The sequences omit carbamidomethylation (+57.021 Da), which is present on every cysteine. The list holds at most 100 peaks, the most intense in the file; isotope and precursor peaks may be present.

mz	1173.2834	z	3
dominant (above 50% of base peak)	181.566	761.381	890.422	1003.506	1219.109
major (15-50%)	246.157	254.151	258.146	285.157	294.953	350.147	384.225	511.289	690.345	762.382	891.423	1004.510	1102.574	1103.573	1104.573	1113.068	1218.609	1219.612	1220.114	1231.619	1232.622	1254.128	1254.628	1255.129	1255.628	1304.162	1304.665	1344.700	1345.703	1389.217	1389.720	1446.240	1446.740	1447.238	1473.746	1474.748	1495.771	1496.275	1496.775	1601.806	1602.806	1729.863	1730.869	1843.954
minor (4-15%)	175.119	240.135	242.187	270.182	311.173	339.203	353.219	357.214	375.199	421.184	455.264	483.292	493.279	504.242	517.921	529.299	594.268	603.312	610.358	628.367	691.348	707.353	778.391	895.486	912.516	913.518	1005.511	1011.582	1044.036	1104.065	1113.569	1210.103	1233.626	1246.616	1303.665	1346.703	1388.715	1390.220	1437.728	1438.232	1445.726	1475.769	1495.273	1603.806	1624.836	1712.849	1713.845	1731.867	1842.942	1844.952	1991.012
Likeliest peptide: ASLSK[Acetyl]VNK[Acetyl]VAPDHPFIQQELEVIEASVEEAR
Match probability: 0.90
Elemental formula: C155H249N41O52
Monoisotopic mass: 3516.8100 Da
Precursor error: +5.2 ppm
Intensity explained: 85%
Protein match: Low-affinity glucose transporter HXT3 (HXT3, P32466)
Residues: 271-301
Taxon: Saccharomyces cerevisiae
Stretches of unproven order: A1-K5, P11-H13, P14-F15
Peak identities:
175.119: y1
246.157: y2
375.199: y3
504.242: y4
603.312: y5
690.345: y6
761.381: y7
890.422: y8
1003.506: y9
1102.574: y10
1231.619: y11
1344.700: y12
1473.746: y13
1601.806: y14
1729.863: y15
1842.942: y16
1044.036: y18²⁺
1218.609: y21²⁺
1254.128: y22²⁺
1303.665: y23²⁺
1388.715: y24²⁺
1445.726: y25²⁺
1495.273: y26²⁺
529.299: b5
628.367: b6
912.516: b8
1011.582: b9
1712.849: y15-NH3
1210.103: y21-NH3²⁺
254.151: b3-H2O
511.289: b5-H2O
610.358: b6-H2O
895.486: b8-NH3
240.135: int(SK[Acetyl]-H2O)
242.187: int(K[Acetyl]V-CO)
258.146: int(SK[Acetyl])
270.182: int(K[Acetyl]V)
285.157: int(NK[Acetyl])
339.203: int(SK[Acetyl]V-H2O)
350.147: int(PDH)
357.214: int(SK[Acetyl]V)
384.225: int(K[Acetyl]VN)
421.184: int(APDH)
455.264: int(NK[Acetyl]VA)
483.292: int(VNK[Acetyl]V)
594.268: int(PDHPF)
707.353: int(PDHPFI)
691.348: y6+i
762.382: y7+i
891.423: y8+i
1004.510: y9+i
1005.511: y9+2i
1103.573: y10+i
1104.573: y10+2i
1219.109: y21²⁺+i
1219.612: y21²⁺+2i
1220.114: y21²⁺+3i
1232.622: y11+i
1233.626: y11+2i
1254.628: y22²⁺+i
1255.129: y22²⁺+2i
1255.628: y22²⁺+3i
1304.162: y23²⁺+i
1304.665: y23²⁺+2i
1345.703: y12+i
1346.703: y12+2i
1389.217: y24²⁺+i
1389.720: y24²⁺+2i
1390.220: y24²⁺+3i
1446.240: y25²⁺+i
1446.740: y25²⁺+2i
1447.238: y25²⁺+3i
1474.748: y13+i
1495.771: y26²⁺+i
1496.275: y26²⁺+2i
1496.775: y26²⁺+3i
1602.806: y14+i
1603.806: y14+2i
1713.845: y15-NH3+i
1730.869: y15+i
1731.867: y15+2i
1843.954: y16+i
1844.952: y16+2i

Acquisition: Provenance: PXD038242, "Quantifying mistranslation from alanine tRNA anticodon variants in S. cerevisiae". Organism: Saccharomyces cerevisiae. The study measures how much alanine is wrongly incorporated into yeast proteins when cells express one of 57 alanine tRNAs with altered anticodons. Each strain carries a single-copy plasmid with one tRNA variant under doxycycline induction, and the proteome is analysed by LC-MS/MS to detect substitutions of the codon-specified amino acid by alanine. Sample conditions: material: cells; medium: medium lacking leucine and uracil. Digestion enzyme: trypsin. Mass spectrometer Orbitrap Eclipse, fragmentation HCD.